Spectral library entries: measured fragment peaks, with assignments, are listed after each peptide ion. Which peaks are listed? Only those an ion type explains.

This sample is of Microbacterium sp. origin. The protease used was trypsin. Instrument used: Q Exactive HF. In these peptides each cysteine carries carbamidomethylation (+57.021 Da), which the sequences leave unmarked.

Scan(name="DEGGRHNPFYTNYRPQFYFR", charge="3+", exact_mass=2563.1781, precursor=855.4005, x=np.array([217.082, 217.134, 226.118, 245.079, 245.128, 252.108, 305.161, 322.188, 383.664, 400.195, 432.191, 505.728, 515.219, 587.256, 635.251, 652.279, 749.299, 766.322, 817.058, 849.733, 857.432, 899.941, 900.441, 956.954, 996.504, 1010.453, 1025.487, 1025.987, 1159.564, 1160.573, 1173.514, 1195.547, 1273.611, 1374.661, 1375.659, 1388.621, 1537.726, 1538.722]), i=np.array([13, 13, 8, 11, 5, 8, 24, 7, 16, 12, 5, 13, 47, 6, 6, 17, 16, 34, 6, 20, 100, 22, 39, 14, 19, 5, 16, 35, 12, 13, 8, 8, 22, 16, 20, 4, 13, 16]), ion=["a2", "internal PF-CO", "internal PQ", "b2", "internal PF", "internal HN", "y2-NH3", "y2", "b7++", "internal EGGR", "b8++", "b9++", "b5", "b10++", "b6-NH3", "b6", "b7-NH3", "b7", "y19+++", "precursor-NH3+++", "y6", "y13++", "y13++ M+1", "y14++", "y7-NH3", "b9", "y15++", "y15++ M+1", "y8-NH3", "y18++", "b10", "b19++", "y9-NH3", "y10-NH3", "y10-NH3 M+1", "b12", "y11-NH3", "y11-NH3 M+1"])
Certainty: firm